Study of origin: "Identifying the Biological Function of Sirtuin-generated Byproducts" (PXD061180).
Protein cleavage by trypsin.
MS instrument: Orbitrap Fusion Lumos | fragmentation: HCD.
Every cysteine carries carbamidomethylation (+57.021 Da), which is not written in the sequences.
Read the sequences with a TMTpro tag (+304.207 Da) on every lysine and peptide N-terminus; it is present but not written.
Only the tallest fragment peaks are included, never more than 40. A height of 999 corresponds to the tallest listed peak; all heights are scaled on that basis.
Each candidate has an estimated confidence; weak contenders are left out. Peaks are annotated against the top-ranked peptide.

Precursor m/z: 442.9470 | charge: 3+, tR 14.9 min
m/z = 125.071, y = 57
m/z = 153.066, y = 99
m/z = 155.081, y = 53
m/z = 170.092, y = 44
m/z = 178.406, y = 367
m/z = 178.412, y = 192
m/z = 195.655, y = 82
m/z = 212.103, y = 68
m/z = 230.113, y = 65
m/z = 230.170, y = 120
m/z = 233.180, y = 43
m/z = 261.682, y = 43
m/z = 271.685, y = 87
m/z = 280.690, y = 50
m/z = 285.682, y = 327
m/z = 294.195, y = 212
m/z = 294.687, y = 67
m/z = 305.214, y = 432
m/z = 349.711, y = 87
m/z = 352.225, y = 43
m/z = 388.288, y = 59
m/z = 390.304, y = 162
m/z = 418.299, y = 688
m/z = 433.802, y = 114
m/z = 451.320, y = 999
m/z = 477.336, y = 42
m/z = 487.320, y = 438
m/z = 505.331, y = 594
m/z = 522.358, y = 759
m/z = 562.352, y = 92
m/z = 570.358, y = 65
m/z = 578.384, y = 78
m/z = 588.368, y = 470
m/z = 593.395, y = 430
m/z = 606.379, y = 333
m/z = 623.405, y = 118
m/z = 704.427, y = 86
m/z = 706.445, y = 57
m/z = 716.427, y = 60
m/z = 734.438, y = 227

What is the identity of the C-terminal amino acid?
It is lysine (K).

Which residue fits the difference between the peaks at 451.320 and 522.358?
Spacing 71.038 -> alanine (A), residue mass 71.037.

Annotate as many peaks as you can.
{"internal TQ-H2O": 212.103, "internal TQ": 230.113, "y2 2+": 261.682, "intact tag": 305.214, "a1": 390.304, "b1": 418.299, "y1": 451.320, "a2": 477.336, "b2-H2O": 487.320, "b2": 505.331, "y2": 522.358, "a3": 578.384, "b3-H2O": 588.368, "y3": 593.395, "b3": 606.379, "y4-NH3": 704.427, "a4": 706.445, "b4-H2O": 716.427, "b4": 734.438}

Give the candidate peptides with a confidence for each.
LSTQAAK
Reliability: very high

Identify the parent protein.
LysM and putative peptidoglycan-binding domain-containing protein 2 (LYSMD2, Q8IV50), residues 189 to 195.